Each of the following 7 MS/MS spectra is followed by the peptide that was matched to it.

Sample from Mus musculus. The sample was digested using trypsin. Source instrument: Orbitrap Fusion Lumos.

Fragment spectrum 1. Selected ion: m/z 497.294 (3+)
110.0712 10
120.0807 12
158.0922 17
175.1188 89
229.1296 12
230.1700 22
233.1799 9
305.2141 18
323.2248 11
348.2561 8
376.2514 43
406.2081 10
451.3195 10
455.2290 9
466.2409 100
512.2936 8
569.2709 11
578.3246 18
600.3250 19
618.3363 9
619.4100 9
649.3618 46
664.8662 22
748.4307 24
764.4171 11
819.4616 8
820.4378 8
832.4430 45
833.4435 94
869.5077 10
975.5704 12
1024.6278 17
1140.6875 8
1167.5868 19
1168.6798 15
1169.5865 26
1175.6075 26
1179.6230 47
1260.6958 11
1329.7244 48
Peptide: (tmtpro)-TK(tmtpro)ADGSFR, good
Mods: a TMTpro tag on the N-terminus and a TMTpro tag on K2; From protein: BOS complex subunit NOMO1 (Nomo1, Q6GQT9); Residues: 351-358; Precursor neutral mass: 1488.860 Da
Fragment matches:
mz,ion
175.1188,y1
466.2409,y4
1024.6278,b4
1168.6798,b6
158.0922,y1-NH3
649.3618,b7-H2O 2+
1140.6875,a6
120.0807,immonium F
305.2141,whole tag

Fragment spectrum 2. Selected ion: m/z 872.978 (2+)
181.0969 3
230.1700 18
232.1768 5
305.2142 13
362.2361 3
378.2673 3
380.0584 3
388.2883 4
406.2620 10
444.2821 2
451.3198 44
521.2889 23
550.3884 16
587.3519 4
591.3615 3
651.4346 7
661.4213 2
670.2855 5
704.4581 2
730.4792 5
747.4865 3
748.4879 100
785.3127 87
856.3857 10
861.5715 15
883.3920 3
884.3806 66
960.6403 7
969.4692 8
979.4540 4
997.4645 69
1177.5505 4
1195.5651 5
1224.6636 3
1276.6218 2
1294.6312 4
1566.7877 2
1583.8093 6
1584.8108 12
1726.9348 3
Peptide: [+304.2071]-TDC[+45.9877]DVLPTVK[+304.2071], good
From protein: Complement factor H (Cfh, P06909); Residues: 992-1001; Precursor neutral mass: 1743.941 Da
Fragment matches:
mz,ion
451.3198,y1
550.3884,y2
651.4346,y3
748.4879,y4
861.5715,y5
960.6403,y6
1224.6636,y8
406.2620,b1
521.2889,b2
670.2855,b3
785.3127,b4
884.3806,b5
997.4645,b6
1195.5651,b8
1294.6312,b9
730.4792,y4-H2O
979.4540,b6-H2O
1177.5505,b8-H2O
1276.6218,b9-H2O
378.2673,a1
856.3857,a5
969.4692,a6
380.0584,int(DC[+45.9877]D)
305.2142,whole tag

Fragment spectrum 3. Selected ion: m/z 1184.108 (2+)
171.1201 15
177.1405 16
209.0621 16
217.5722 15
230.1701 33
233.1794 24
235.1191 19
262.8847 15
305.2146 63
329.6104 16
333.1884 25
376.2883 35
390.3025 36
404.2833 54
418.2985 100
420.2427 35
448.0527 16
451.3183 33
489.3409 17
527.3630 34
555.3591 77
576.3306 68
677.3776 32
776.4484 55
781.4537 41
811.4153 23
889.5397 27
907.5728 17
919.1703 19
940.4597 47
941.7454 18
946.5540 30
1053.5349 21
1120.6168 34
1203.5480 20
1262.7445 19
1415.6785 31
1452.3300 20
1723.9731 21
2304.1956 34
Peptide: [+304.2071]-VGDTVLGM[+15.9949]ATQC[+45.9877]VQM[+15.9949]K[+304.2071], good
From protein: Protein argonaute-2 (Ago2, Q8CJG0); Residues: 536-551; Precursor neutral mass: 2366.201 Da
Fragment matches:
mz,ion
451.3183,y1
404.2833,b1
576.3306,b3
677.3776,b4
776.4484,b5
889.5397,b6
946.5540,b7
376.2883,a1
305.2146,whole tag

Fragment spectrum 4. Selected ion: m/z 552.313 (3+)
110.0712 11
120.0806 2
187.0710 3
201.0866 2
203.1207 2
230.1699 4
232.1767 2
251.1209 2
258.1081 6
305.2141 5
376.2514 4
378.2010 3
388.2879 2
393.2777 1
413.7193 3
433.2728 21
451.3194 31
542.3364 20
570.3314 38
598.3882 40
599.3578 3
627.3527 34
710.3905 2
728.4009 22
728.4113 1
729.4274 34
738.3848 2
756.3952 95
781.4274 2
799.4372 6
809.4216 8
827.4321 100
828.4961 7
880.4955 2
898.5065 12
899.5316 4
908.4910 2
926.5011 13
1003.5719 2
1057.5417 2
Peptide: (tmtpro)-AGHGEAVMFK(tmtpro), firm
Mods: a TMTpro tag on the N-terminus and a TMTpro tag on K10; From protein: Protein-arginine deiminase type-2 (Padi2, Q08642); Residues: 515-524; Precursor neutral mass: 1653.917 Da
Fragment matches:
mz,ion
451.3194,y1
598.3882,y2
729.4274,y3
828.4961,y4
899.5316,y5
376.2514,b1
433.2728,b2
570.3314,b3
627.3527,b4
756.3952,b5
827.4321,b6
926.5011,b7
1057.5417,b8
738.3848,b5-H2O
809.4216,b6-H2O
908.4910,b7-H2O
542.3364,a3
599.3578,a4
728.4009,a5
799.4372,a6
898.5065,a7
187.0710,int(GE)
201.0866,int(EA)
258.1081,int(GEA)
110.0712,immonium H
120.0806,immonium F
305.2141,whole tag

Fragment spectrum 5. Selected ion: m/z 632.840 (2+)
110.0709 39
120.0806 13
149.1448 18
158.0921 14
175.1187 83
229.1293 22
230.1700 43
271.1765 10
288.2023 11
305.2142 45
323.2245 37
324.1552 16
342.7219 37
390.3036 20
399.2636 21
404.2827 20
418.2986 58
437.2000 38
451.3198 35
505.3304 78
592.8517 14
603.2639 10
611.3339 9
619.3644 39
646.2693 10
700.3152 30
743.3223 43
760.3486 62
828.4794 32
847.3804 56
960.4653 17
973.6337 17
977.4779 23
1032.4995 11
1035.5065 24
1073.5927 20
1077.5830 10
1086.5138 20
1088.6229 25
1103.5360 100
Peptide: [+304.2071]-LSPPEC[+45.9877]LR, good
From protein: Epoxide hydrolase 3 (Ephx3, Q3V1F8); Residues: 61-68; Precursor neutral mass: 1263.665 Da
Fragment matches:
mz,ion
175.1187,y1
288.2023,y2
437.2000,y3
760.3486,y6
847.3804,y7
418.2986,b1
505.3304,b2
828.4794,b5
977.4779,b6
158.0921,y1-NH3
271.1765,y2-NH3
646.2693,y5-NH3
743.3223,y6-NH3
390.3036,a1
324.1552,int(PPE)
305.2142,whole tag

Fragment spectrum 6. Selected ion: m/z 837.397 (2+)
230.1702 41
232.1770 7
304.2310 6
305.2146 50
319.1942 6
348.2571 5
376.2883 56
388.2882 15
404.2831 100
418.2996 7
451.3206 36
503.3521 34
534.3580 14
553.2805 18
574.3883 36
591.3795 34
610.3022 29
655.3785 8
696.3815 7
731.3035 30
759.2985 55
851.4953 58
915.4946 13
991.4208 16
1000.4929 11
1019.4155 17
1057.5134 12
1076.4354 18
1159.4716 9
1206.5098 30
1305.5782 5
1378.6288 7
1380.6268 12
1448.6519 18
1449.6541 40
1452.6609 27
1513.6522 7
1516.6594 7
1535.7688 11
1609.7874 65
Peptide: [+304.2071]-VC[+45.9877]GC[+45.9877]PYGM[+15.9949]K[+304.2071], good
From protein: Low-density lipoprotein receptor-related protein 2 (Lrp2, A2ARV4); Residues: 996-1004; Precursor neutral mass: 1672.779 Da
Fragment matches:
mz,ion
451.3206,y1
655.3785,y3
915.4946,y5
404.2831,b1
553.2805,b2
610.3022,b3
759.2985,b4
1019.4155,b6
1076.4354,b7
534.3580,y2-CH4SO
591.3795,y3-CH4SO
851.4953,y5-CH4SO
1000.4929,y6-CH4SO
1057.5134,y7-CH4SO
1206.5098,y8-CH4SO
1159.4716,b8-CH4SO
376.2883,a1
731.3035,a4
991.4208,a6
305.2146,whole tag

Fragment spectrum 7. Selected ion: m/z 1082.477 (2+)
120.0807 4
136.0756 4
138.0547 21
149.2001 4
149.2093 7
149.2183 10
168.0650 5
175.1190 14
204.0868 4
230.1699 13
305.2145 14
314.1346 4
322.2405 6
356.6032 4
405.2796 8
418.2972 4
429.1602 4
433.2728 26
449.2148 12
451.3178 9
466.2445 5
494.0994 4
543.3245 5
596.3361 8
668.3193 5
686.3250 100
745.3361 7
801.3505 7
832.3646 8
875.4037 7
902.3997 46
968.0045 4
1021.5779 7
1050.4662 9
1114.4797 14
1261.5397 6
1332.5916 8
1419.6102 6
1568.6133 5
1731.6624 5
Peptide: [+304.2071]-QYC[+45.9877]SAFPDTDGYFGSR, good
From protein: mRNA (2'-O-methyladenosine-N(6)-)-methyltransferase (Pcif1, P59114); Residues: 521-536; Precursor neutral mass: 2162.939 Da
Fragment matches:
mz,ion
175.1190,y1
466.2445,y4
686.3250,y6
801.3505,y7
902.3997,y8
1114.4797,y10
1261.5397,y11
1332.5916,y12
1419.6102,y13
1568.6133,y14
1731.6624,y15
433.2728,b1
596.3361,b2
745.3361,b3
832.3646,b4
1050.4662,b6
449.2148,y4-NH3
668.3193,y6-H2O
405.2796,a1
314.1346,int(PDT)
429.1602,int(PDTD)
120.0807,immonium F
136.0756,immonium Y
305.2145,whole tag